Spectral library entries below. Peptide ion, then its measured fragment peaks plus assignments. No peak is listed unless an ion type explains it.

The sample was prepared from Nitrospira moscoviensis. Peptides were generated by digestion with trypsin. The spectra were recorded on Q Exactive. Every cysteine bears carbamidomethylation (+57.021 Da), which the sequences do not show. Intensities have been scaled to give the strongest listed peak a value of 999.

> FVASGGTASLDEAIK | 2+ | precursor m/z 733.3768
1219.612  195 "y13"
1202.579  16 "y13-NH3"
1201.593  42 "y13-H2O"
1148.575  133 "y12"
1130.564  24 "y12-H2O"
1061.540  128 "y11"
1004.521  59 "y10"
947.500  48 "y9"
846.453  102 "y8"
775.416  149 "y7"
688.386  45 "y6"
602.285  15 "b7-H2O"
601.302  12 "y13-H2O 2+"
575.302  77 "y5"
565.789  19 "y12-H2O 2+"
460.275  109 "y4"
442.263  14 "y4-H2O"
429.195  16 "internal LDEA"
405.210  14 "b4"
331.232  54 "y3"
318.180  95 "b3"
316.114  37 "internal DEA"
273.117  13 "internal ASGG"
260.196  43 "y2"
247.143  524 "b2"
245.076  13 "internal DE"
219.148  999 "a2"
216.096  21 "internal ASG"
202.082  14 "internal SGG"
198.087  31 "internal ASG-H2O"
171.112  21 "internal VA"
159.076  69 "internal AS"
147.112  77 "y1"
145.060  13 "internal SG"
143.117  18 "internal VA-CO"
131.081  34 "internal AS-CO"
130.086  29 "y1-NH3"
129.102  30 "y1-H2O"
120.080  729 "imm F"
Assignment confidence: 99%

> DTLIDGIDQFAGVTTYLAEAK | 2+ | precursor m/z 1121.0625
1683.852  80 "y16"
1513.752  204 "y14"
1398.723  66 "y13"
1381.686  78 "y13-NH3"
1270.656  123 "y12"
1123.598  280 "y11"
1052.556  256 "y10"
995.529  59 "y9"
896.468  280 "y8"
795.423  129 "y7"
728.380  53 "b7"
710.370  71 "b7-H2O"
694.376  152 "y6"
615.295  190 "b6"
597.284  154 "b6-H2O"
587.300  65 "a6"
540.266  65 "b5-H2O"
531.312  228 "y5"
443.248  121 "b4"
425.239  40 "b4-H2O"
418.229  254 "y4"
401.163  138 "internal DGID"
347.191  96 "y3"
342.201  76 "internal LID"
330.164  437 "b3"
329.180  143 "y3-H2O"
314.170  52 "internal LAE"
312.154  999 "b3-H2O"
302.170  53 "a3"
286.138  195 "internal IDG"
272.123  45 "internal AEA"
265.118  39 "internal TY"
258.141  42 "internal GVT"
244.092  98 "internal DQ"
229.117  69 "internal ID"
227.174  43 "internal LI"
218.149  190 "y2"
217.081  234 "b2"
215.137  89 "internal TL"
201.086  48 "internal AE"
199.179  53 "internal LI-CO"
199.070  163 "b2-H2O"
189.085  50 "a2"
185.127  43 "internal LA"
157.132  39 "internal LA-CO"
Assignment confidence: 99%

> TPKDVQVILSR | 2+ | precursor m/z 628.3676
929.524  999 "y8"
814.507  515 "y7"
715.433  426 "y6"
587.384  386 "y5"
577.847  426 "y10 2+"
529.316  624 "y9 2+"
488.319  429 "y4"
175.118  623 "y1"
171.112  576 "a2"
101.071  465 "imm Q"
Assignment confidence: 99%